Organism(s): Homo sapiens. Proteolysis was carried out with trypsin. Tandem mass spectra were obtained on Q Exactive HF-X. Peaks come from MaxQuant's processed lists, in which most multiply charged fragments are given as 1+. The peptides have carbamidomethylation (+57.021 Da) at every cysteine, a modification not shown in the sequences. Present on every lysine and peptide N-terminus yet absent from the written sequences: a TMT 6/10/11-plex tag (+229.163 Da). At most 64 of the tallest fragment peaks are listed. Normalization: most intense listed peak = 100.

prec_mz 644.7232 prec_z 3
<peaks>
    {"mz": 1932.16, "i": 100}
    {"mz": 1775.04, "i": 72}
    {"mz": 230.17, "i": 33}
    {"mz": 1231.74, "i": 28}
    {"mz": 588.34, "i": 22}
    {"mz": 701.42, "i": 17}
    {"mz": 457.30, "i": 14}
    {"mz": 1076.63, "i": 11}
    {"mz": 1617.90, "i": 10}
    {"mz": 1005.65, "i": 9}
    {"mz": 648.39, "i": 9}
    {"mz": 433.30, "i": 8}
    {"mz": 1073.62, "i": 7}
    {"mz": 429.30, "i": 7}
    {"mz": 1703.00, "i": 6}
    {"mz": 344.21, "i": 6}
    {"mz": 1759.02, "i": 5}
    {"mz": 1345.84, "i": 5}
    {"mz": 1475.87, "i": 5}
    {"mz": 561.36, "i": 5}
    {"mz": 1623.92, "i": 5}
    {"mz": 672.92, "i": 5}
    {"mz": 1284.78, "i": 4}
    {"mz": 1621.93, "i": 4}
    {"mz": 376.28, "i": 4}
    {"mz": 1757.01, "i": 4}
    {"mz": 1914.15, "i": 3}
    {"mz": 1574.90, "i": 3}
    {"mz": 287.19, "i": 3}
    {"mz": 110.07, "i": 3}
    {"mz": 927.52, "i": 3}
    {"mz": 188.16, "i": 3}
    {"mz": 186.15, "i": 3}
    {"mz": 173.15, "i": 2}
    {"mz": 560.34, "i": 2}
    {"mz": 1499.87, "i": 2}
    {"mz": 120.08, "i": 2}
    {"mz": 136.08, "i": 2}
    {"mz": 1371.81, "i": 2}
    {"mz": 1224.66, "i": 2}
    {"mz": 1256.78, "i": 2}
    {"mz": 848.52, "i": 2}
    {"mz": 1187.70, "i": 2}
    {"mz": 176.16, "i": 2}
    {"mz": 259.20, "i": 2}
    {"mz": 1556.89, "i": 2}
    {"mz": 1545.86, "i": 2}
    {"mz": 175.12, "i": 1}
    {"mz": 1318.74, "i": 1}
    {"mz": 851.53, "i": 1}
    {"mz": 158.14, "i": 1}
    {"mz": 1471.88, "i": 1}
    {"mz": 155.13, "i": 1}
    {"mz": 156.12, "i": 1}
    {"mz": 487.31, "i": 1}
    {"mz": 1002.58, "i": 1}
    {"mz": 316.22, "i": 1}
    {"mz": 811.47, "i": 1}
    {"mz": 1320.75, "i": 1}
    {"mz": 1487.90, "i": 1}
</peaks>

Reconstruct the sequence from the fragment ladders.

The neutral mass calculated from the precursor m/z 644.7232 and charge 3+ is 1931.148 Da.

y ions in order from the C-terminus, measured from water plus a proton (19.018):
y1 376.28: +357.26 = K(+229.16)
y2 433.30: +57.02 = G
y3 561.36: +128.06 = Q
y4 648.39: +87.03 = S
y5 1005.65: +357.26 = K(+229.16)
y7 1231.74: +226.09 = a gap that fits E + P (order open)
y9 1475.87: +244.13 = a gap that fits F + P, or L/I + M (order open)
Spacing between the final y ion and MH+: 456.29 = a gap that fits A + R, or L/I + N, or Q + V, after taking off the terminal +229.16 (order open)

Beginning at a proton (1.007), read the b ions from the N-terminus:
b1 287.19: +286.18 = G with the terminal +229.16
b2 344.21: +57.02 = G
b3 457.30: +113.09 = L/I
b4 588.34: +131.04 = M
b5 701.42: +113.08 = L/I
b7 927.52: +226.10 = a gap that fits E + P (order open)
b8 1284.78: +357.26 = K(+229.16)
b9 1371.81: +87.03 = S
b10 1499.87: +128.06 = Q
b11 1556.89: +57.02 = G
MH+ less water exceeds the last b ion by 357.25, corresponding to K(+229.16)

Sequence with mass gaps: GGLML<226.10>KSQGK. Mass does not tell L from I, so L stands for either.

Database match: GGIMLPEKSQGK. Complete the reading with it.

226.10 = PE (calculated 226.095)
The peptide's calculated mass is 1931.148 Da.

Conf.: almost certain
Fragment assignments:
y1 +K: 376.28
y2 +G: 433.30
y3 +Q: 561.36
y4 +S: 648.39
y5 +K: 1005.65
y7 +PE: 1231.74
y8++ +L: 672.92
y9 +M: 1475.87
b1 +G: 287.19
b2 +G: 344.21
b3 +I: 457.30
b4 +M: 588.34
b5 +L: 701.42
b7 +PE: 927.52
b8 +K: 1284.78
b9 +S: 1371.81
b10 +Q: 1499.87
b11 +G: 1556.89
a1: 259.20
a2: 316.22
a3: 429.30
a4: 560.34
a8: 1256.78
a10: 1471.88
parent: 1932.16
whole tag: 230.17